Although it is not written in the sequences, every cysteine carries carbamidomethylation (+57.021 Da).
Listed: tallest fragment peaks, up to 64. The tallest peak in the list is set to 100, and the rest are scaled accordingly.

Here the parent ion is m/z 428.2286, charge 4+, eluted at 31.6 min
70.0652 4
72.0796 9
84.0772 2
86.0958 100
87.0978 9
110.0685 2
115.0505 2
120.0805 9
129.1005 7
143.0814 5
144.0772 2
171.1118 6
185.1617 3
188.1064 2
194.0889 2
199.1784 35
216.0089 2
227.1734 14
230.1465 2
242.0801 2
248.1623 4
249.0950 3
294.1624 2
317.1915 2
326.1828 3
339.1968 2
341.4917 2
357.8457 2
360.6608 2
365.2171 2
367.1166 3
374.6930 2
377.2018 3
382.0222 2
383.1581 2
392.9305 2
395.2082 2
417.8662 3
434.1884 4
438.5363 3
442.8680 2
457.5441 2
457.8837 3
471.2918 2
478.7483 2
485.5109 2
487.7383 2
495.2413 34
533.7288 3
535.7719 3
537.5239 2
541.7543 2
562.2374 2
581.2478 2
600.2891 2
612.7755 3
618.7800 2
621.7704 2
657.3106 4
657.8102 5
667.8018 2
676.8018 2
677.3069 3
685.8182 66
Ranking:
1. LIIGGGEGDRHEVETK - 0.90
PTMs: none
Elemental formula: C72H120N22O26
Explained intensity: 75%
Cleavages seen: 7 of 15
From protein: 2-methylcitrate dehydratase (prpD, I3R9U2)
Location: 301-316
Order not shown by the fragments: G8-V13, T15-K16
Peak assignments:
72.0796  immonium V
86.0958  immonium L/I
87.0978  immonium L/I iso1
110.0685  immonium H
115.0505  GG internal
129.1005  y1-H2O+
171.1118  IG internal
199.1784  a2+
227.1734  b2+
230.1465  y2-H2O+
248.1623  y2+
377.2018  y3+
438.5363  y12+++
457.5441  y13+++
495.2413  y14+++
535.7719  y9++
600.2891  y10++
657.3106  y12++
657.8102  y12++ iso1
676.8018  y13-H2O++
677.3069  y13-NH3++
685.8182  y13++

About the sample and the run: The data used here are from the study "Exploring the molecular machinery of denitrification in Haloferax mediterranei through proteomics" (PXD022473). The analysed material came from Haloferax mediterranei ATCC 33500. The sample: strain: R-4 (ATCC 33500); material: membrane fraction (detergent micelles); genotype: wild type; treatment: anaerobic with 50 mM nitrate (denitrifying); time: 6 days anaerobic incubation; medium: 20% salt water with 0.5% yeast extract; extract: Triton X-100 solubilised membrane proteins; method: reversed-phase peptide LC, positive ESI QTOF, Auto MS/MS. The digesting enzyme was trypsin. Frag. method: CID.